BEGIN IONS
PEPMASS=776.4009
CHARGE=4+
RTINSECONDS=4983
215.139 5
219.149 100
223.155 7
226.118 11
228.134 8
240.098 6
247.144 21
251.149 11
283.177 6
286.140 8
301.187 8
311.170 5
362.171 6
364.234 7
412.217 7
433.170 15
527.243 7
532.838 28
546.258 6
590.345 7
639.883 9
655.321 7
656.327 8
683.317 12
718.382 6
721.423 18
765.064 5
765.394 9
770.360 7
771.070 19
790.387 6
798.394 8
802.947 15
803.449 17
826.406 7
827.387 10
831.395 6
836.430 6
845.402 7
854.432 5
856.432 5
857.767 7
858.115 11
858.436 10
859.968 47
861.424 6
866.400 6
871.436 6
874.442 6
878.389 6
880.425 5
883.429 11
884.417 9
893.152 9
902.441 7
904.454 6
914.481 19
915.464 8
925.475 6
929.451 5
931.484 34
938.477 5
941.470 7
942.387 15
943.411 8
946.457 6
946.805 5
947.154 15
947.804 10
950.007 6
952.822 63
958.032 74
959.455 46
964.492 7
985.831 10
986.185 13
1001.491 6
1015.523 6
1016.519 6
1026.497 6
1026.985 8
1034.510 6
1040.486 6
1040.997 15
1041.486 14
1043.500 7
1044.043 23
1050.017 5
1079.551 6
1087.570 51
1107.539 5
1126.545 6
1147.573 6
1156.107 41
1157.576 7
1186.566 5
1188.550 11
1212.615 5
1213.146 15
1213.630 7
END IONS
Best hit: FVDGLM(+15.99)IHSGDPVNYYVDTAVRHVLLR
Confidence: firm, 99%
Also possible: -
Error: -0.4 ppm
Matched intensity: 50%
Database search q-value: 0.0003
From protein: Small ribosomal subunit protein uS3 (Rps3, P62908)
Residues: 152-178
Neutral mass: 3101.574 Da
Order not fixed by the main ion series: G4-L5, M6-I7, G10-D11, P12-V13, T19-R27
Ion assignments: 532.84 [y9(2+)] | 590.35 [y10(2+)] | 639.88 [y11(2+)] | 721.42 [y12(2+)] | 802.95 [y13(2+)] | 859.97 [y14(2+)] | 958.03 [y16(2+)] | 1044.04 [y18(2+)] | 1087.57 [y19(2+)] | 1156.11 [y20(2+)] | 771.07 [y20(3+)] | 857.77 [y22(3+)] | 914.48 [y24(3+)] | 952.82 [y25(3+)] | 985.83 [y26(3+)] | 247.14 [b2] | 362.17 [b3] | 929.45 [b8] | 1188.55 [b11] | 831.40 [b15(2+)] | 1147.57 [y20-NH3(2+)] | 219.15 [a2] | 223.16 [internal-IH-CO] | 251.15 [internal-IH] | 286.14 [internal-DGL] | 311.17 [internal-PVN] | 803.45 [y13(2+)+i]

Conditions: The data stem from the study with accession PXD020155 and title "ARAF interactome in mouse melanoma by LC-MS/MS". Organism: Mus musculus. Conditions of this sample: strain: NRAS-mutated mouse melanoma cells; material: cultured melanoma cells; medium: HAM F-12 with 10% fetal bovine serum; extract: anti-ARAF immunoprecipitation, on-bead tryptic digest. The digest was prepared with trypsin. Spectra were acquired by HCD fragmentation; the instrument was Q Exactive HF-X.